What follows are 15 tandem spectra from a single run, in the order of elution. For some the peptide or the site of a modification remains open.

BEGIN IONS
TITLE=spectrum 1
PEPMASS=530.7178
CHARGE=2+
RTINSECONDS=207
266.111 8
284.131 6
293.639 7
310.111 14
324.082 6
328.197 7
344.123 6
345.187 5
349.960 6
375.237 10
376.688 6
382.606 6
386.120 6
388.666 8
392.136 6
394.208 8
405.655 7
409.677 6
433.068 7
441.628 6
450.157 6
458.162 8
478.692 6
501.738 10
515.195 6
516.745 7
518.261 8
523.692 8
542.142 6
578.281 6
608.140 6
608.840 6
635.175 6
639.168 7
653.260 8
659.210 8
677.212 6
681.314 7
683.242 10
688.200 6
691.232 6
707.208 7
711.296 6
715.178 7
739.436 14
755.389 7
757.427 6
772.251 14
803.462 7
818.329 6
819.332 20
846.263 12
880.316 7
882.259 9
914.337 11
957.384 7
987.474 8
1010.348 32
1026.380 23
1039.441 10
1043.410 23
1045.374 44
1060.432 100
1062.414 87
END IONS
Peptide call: NQDYNDAAK plus a sodium ion in place of a proton (+21.982 Da), site not determined
Match probability: 40%
Peak annotations: 1060.432 (p) | 772.251 (b6) | 914.337 (b8) | 518.261 (y5) | 681.314 (y6) | 818.329 (y7)

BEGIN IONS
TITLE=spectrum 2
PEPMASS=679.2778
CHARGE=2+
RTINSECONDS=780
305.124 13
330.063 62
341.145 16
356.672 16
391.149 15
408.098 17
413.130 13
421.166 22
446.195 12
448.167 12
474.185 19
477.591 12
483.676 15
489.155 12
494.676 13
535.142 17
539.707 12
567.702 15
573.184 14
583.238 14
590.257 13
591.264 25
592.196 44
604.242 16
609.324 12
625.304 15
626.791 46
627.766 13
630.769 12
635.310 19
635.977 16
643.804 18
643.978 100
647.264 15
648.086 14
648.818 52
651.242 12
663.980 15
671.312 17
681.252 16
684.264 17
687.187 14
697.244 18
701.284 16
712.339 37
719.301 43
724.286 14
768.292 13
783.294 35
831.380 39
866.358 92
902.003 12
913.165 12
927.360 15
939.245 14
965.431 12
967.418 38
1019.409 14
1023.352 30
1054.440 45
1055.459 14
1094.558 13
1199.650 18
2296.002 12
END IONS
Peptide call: SSESTFEGDNER
Match probability: 90%
Formula: C53H80N16O26
Precursor error: -1.4 ppm
Backbone bonds with an ion: 3 of 11
Peak annotations: 719.301 (y6) | 967.418 (y8) | 474.185 (b5-H2O) | 701.284 (y6-H2O) | 391.149 (b4) | 590.257 (y5)

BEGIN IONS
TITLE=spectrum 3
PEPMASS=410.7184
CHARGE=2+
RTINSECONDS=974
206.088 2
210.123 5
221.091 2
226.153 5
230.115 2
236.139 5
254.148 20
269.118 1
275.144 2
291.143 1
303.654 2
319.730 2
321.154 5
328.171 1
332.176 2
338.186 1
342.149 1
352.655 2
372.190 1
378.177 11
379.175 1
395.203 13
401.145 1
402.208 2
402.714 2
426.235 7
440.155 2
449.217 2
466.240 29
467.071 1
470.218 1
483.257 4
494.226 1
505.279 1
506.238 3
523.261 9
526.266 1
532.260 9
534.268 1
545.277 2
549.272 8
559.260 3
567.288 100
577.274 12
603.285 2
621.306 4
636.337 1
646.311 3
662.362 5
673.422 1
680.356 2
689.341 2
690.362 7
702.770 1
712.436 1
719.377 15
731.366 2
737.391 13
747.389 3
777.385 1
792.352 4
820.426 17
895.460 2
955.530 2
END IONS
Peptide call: T[-18.0106]GITAGYR
Match probability: 80%
Peak annotations: 567.288 (y5) | 466.240 (y4) | 254.148 (b3) | 820.426 (p) | 719.377 (y7-H2O) | 395.203 (y3) | 737.391 (y7) | 378.177 (y3-NH3) | 549.272 (y5-H2O) | 426.235 (b5) | 226.153 (a3) | 662.362 (y6-H2O) | 236.139 (b3-H2O) | 321.154 (y2-NH3) | 483.257 (b6) | 646.311 (b7) | 230.115 (internal-TAG) | 275.144 (y5-H2O^2) | 332.176 (y6-NH3^2) | 449.217 (y4-NH3) | 221.091 (internal-GY) | 402.208 (p-NH3^2) | 338.186 (y2)

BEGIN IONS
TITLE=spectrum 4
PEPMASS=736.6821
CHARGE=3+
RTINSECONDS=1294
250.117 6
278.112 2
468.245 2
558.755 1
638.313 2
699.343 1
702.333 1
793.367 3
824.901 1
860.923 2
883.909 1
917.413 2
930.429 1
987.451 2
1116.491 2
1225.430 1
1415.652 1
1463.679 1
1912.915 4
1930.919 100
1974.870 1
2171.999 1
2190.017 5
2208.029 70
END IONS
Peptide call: NYPNAK[+57.0215]FSIEGHTDNTGSAK
Match probability: 40%
Peak annotations: 1930.919 (y18) | 2208.029 (p) | 250.117 (a2) | 1912.915 (y18-H2O) | 793.367 (y8) | 278.112 (b2) | 1116.491 (y11) | 987.451 (y10) | 1463.679 (y14) | 930.429 (y9) | 824.901 (y15^2) | 558.755 (y11^2) | 699.343 (b12-H2O^2)

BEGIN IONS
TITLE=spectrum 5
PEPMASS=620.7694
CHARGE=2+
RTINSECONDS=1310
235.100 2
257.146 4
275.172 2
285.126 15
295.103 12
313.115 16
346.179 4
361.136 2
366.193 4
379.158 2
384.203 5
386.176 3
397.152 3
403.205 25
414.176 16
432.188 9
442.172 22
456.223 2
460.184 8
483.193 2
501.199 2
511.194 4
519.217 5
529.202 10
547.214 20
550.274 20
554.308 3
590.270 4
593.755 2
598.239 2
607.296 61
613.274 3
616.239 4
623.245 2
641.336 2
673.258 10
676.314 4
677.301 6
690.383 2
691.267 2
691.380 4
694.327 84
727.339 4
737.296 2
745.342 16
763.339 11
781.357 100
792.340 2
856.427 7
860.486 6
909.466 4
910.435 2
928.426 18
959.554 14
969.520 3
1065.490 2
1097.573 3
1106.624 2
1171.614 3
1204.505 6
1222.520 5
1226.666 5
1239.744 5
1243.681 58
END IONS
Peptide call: EGGS[-18.0106]FSSGFGNGR
Match probability: 50%
Other contenders: E[-18.0106]GGSFSSGFGNGR - 40%
The doubt is over which residue is modified.
Protein match: TonB-dependent Receptor Plug Domain (SAMN05444388_10978, A0A1M5S0F2)
Peak annotations for the first candidate: 781.357 (y8) | 694.327 (y7) | 607.296 (y6) | 403.205 (y4) | 442.172 (b5-H2O) | 550.274 (y5) | 547.214 (b6) | 928.426 (y9) | 313.115 (b4) | 295.103 (b4-H2O) | 763.339 (y8-H2O) | 529.202 (b6-H2O) | 673.258 (b8-H2O) | 432.188 (a5) | 460.184 (b5) | 677.301 (y7-NH3) | 519.217 (a6) | 590.270 (y6-NH3) | 676.314 (y7-H2O) | 616.239 (b7-H2O) | 346.179 (y3) | 386.176 (y4-NH3) | 691.267 (b8)

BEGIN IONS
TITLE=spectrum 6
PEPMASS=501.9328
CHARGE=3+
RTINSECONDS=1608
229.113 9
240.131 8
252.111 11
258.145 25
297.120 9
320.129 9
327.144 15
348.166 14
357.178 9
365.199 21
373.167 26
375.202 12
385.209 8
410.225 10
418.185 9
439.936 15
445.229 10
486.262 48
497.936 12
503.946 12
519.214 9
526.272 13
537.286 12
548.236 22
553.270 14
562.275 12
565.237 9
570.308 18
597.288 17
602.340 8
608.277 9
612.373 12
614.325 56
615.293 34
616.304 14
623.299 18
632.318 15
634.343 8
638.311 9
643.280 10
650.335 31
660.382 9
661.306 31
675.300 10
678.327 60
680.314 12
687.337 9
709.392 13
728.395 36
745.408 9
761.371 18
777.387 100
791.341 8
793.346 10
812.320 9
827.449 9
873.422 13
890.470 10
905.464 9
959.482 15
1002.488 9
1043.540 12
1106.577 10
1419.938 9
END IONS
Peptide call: INHPSEVLELD[-18.0106]QK
Match probability: 20%
Other contenders: INHPSEVLE[-18.0106]LDQK - 10%
The doubt is over which residue is modified.
Peak annotations for the first candidate: 777.387 (b7) | 678.327 (b6) | 614.325 (y5) | 661.306 (b6-NH3) | 650.335 (a6) | 258.145 (y2-NH3) | 365.199 (b3) | 570.308 (y10^2) | 597.288 (y5-NH3) | 348.166 (b3-NH3) | 709.392 (y6-H2O) | 890.470 (b8) | 445.229 (b4-NH3) | 687.337 (y12-NH3^2) | 1002.488 (b9-NH3)

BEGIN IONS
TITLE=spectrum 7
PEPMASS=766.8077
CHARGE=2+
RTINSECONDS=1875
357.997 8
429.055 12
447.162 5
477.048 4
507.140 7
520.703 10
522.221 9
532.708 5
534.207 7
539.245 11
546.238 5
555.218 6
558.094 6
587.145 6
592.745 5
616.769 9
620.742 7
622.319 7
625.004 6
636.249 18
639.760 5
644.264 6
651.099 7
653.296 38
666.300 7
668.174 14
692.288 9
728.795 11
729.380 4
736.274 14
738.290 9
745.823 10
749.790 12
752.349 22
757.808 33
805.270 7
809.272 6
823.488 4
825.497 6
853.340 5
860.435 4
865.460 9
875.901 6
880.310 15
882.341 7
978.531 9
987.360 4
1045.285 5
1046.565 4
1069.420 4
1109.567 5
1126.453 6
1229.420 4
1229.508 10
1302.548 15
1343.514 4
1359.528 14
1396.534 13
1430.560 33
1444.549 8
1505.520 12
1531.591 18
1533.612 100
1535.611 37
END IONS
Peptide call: DADAEIIVGGNYDK + an iron(III) ion in place of three protons (+52.911 Da) (site open)
Match probability: 40%
Peak annotations: 653.296 (y6) | 757.808 (p-H2O^2) | 752.349 (y7) | 880.310 (b8) | 668.174 (b6) | 539.245 (y4) | 978.531 (y9) | 522.221 (y4-NH3)

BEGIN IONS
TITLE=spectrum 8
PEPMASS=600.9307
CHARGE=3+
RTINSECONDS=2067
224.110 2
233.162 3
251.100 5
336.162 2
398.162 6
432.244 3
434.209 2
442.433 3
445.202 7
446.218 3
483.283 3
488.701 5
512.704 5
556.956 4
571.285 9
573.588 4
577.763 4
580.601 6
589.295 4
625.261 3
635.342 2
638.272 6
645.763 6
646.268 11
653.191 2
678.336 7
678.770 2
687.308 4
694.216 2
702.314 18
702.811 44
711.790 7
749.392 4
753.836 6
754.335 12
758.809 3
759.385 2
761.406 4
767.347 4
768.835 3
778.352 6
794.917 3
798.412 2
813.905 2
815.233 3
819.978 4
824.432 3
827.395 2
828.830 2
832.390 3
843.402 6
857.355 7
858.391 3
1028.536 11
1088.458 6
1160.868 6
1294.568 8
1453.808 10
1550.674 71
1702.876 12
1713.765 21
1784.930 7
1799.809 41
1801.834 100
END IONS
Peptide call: no confident match

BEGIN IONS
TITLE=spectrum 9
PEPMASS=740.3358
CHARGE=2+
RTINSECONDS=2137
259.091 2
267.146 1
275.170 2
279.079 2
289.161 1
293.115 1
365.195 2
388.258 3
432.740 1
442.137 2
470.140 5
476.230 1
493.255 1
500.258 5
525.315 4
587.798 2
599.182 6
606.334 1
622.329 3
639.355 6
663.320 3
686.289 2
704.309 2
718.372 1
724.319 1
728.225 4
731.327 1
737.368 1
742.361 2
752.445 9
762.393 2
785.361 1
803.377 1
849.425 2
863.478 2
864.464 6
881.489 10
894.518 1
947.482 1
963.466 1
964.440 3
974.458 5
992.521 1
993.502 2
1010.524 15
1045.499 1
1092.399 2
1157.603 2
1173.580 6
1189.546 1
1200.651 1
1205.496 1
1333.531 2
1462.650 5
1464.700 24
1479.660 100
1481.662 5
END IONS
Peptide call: C[+39.9949]YYEELNHLQK
Match probability: 75%
Peak annotations: 1479.660 (p) | 1010.524 (y8) | 881.489 (y7) | 752.445 (y6) | 1173.580 (y9) | 864.464 (y7-NH3) | 599.182 (b4) | 639.355 (y5) | 470.140 (b3) | 728.225 (b5) | 525.315 (y4) | 622.329 (y5-NH3) | 388.258 (y3) | 1092.399 (b8) | 993.502 (y8-NH3) | 442.137 (a3) | 279.079 (a2) | 1333.531 (b10) | 365.195 (internal-LNH) | 275.170 (y2) | 863.478 (y7-H2O) | 1205.496 (b9) | 731.327 (p-H2O^2) | 493.255 (internal-NHLQ) | 432.740 (y7-NH3^2) | 992.521 (y8-H2O)

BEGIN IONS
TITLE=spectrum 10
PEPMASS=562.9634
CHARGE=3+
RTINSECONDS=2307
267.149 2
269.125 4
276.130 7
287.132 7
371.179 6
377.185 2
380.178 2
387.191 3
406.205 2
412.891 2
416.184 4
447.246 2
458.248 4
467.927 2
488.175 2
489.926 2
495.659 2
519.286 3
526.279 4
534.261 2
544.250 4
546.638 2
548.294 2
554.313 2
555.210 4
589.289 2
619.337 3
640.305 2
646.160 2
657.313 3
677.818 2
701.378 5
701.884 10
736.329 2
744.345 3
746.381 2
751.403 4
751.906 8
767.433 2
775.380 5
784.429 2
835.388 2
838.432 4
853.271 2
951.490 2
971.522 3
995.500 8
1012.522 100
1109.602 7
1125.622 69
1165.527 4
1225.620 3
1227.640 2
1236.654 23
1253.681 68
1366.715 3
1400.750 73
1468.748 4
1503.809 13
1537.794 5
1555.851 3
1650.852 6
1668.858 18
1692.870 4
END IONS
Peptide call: GGATFQIPMQIRPDR
Match probability: 99%
Formula: C73H119N23O21S
Precursor error: +0.7 ppm
Backbone bonds with an ion: 8 of 14
Protein match: Small ribosomal subunit protein uS7 (rpsG, A5FMY4)
Peak annotations: 1012.522 (y8) | 1400.750 (y11) | 1125.622 (y9) | 1253.681 (y10) | 1236.654 (y10-NH3) | 995.500 (y8-NH3) | 287.132 (b4) | 544.250 (b6-H2O) | 269.125 (b4-H2O) | 526.279 (y4-NH3) | 458.248 (y7^2) | 751.403 (y12^2) | 387.191 (y3) | 377.185 (internal-TFQ) | 784.429 (y6) | 554.313 (y9-H2O^2)

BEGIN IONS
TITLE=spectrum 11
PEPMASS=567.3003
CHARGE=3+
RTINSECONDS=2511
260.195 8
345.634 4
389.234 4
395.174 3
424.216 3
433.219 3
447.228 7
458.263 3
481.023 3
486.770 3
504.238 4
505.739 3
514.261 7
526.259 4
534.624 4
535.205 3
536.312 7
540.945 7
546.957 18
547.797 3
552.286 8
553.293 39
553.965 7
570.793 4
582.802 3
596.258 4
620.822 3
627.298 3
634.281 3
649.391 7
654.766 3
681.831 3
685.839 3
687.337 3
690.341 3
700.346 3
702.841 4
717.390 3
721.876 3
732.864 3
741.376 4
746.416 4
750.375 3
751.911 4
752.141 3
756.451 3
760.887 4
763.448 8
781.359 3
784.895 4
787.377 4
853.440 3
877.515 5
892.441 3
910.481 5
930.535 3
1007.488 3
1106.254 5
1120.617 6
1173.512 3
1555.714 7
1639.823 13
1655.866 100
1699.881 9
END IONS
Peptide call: VTDKEVQINIFEIK plus an aluminium ion in place of three protons (+23.958 Da), site not determined
Match probability: 40%
Peak annotations: 1699.881 (p) | 260.195 (y2) | 763.448 (y6) | 536.312 (y4) | 649.391 (y5) | 746.416 (y6-NH3) | 741.376 (y12-H2O^2) | 526.259 (b9^2) | 389.234 (y3) | 582.802 (b10^2) | 750.375 (y12^2)

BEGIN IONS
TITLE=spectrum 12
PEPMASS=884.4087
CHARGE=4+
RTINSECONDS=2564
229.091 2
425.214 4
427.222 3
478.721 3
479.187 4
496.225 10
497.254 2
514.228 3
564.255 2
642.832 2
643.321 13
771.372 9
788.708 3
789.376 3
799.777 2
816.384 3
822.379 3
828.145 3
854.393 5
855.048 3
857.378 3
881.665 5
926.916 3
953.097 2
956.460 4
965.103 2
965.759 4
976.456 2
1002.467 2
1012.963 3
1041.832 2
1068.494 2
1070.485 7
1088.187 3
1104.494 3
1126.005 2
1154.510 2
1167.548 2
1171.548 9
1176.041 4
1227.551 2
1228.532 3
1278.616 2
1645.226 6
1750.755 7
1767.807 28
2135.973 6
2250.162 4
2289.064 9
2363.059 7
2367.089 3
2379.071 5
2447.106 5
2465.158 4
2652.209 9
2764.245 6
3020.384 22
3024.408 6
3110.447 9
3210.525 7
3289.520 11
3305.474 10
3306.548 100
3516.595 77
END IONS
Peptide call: NNPSTPAFTNTTPTLSPAPSTDLTNANQFAYSR with a calcium ion in place of two protons (+37.947 Da) (unlocalised)
Match probability: 40%
Peak annotations: 3306.548 (y31) | 1767.807 (p^2) | 643.321 (y5) | 3289.520 (y31-NH3) | 2289.064 (y21) | 3110.447 (b30) | 771.372 (y6) | 1171.548 (y10) | 1070.485 (y9) | 2764.245 (b27) | 1645.226 (y31-NH3^2) | 2447.106 (b24-H2O) | 956.460 (y8) | 2465.158 (b24) | 425.214 (y3) | 514.228 (b5) | 229.091 (b2) | 1154.510 (y10-NH3) | 642.832 (y11^2)

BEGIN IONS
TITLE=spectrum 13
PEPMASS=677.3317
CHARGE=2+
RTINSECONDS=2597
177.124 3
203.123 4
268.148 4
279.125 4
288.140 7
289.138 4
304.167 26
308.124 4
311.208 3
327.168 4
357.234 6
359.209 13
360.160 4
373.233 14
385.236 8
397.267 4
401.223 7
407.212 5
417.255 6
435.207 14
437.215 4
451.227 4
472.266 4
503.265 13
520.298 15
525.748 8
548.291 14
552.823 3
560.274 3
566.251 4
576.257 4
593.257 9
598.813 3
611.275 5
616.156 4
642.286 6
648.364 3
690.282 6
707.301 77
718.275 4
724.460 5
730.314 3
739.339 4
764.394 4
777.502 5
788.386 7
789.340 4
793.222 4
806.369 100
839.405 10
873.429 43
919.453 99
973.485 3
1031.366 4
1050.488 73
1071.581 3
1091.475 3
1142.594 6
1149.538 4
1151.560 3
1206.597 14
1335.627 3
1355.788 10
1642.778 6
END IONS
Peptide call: FGVMLVNDDS[-18.0106]FK
Match probability: 30%
Other contenders: FGVMLVND[-18.0106]DSFK - 30%; FGVMLVNDD[-18.0106]SFK - 30%
The doubt is over which residue is modified.
Protein match: Susd and RagB outer membrane lipoprotein (SAMN05444388_10227, A0A1M5IBB6)
Peak annotations for the first candidate: 806.369 (y7) | 919.453 (y8) | 707.301 (y6) | 1050.488 (y9) | 304.167 (b3) | 520.298 (a5) | 435.207 (b4) | 548.291 (b5) | 593.257 (y5) | 525.748 (y9^2) | 288.140 (internal-GVM) | 401.223 (internal-GVML) | 407.212 (a4) | 451.227 (y8-H2O^2) | 789.340 (y7-NH3)

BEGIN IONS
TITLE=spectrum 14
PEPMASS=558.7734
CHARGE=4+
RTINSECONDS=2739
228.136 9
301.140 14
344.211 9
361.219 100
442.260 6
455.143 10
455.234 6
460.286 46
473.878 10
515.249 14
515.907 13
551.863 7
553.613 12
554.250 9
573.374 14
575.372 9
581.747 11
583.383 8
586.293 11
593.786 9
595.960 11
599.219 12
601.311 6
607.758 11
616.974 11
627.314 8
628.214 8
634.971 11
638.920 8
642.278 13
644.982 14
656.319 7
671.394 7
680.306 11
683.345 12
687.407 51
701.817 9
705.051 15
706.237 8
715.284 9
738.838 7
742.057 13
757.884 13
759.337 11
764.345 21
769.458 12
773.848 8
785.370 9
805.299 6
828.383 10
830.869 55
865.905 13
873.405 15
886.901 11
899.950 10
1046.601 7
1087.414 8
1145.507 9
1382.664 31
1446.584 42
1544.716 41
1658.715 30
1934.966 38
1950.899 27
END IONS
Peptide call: no peptide assigned

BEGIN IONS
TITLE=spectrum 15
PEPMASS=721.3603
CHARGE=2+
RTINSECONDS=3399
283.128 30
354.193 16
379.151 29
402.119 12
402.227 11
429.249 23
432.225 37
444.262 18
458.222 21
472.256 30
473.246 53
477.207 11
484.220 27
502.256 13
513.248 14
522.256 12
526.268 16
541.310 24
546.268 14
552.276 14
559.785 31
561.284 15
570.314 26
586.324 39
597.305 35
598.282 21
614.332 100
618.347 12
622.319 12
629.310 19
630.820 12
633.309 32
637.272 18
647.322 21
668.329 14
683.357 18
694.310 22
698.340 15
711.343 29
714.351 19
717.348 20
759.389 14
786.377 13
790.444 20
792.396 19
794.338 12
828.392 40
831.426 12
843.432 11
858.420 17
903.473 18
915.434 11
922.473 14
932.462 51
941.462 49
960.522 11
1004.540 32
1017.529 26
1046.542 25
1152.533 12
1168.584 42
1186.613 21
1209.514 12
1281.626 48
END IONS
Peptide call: AANPFLNFGINTY
Match probability: 90%
Formula: C68H96N16O19
Precursor error: +1.6 ppm
Backbone bonds with an ion: 5 of 12
Protein match: Starch-binding associating with outer membrane (SAMN05444388_101373, A0A1M5GES7)
Peak annotations: 614.332 (b6) | 932.462 (b9) | 941.462 (y8) | 1281.626 (y11-H2O) | 1168.584 (y10-NH3) | 828.392 (y7) | 432.225 (internal-LNFG) | 597.305 (b6-NH3) | 283.128 (y2) | 472.256 (internal-NPFL) | 711.343 (b7-NH3) | 484.220 (b5-NH3) | 714.351 (y6) | 858.420 (b8-NH3) | 915.434 (b9-NH3)

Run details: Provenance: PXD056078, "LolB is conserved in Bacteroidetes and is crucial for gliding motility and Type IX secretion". The sample is from Flavobacterium johnsoniae. Digestion: trypsin. Instrument for these spectra: timsTOF Pro.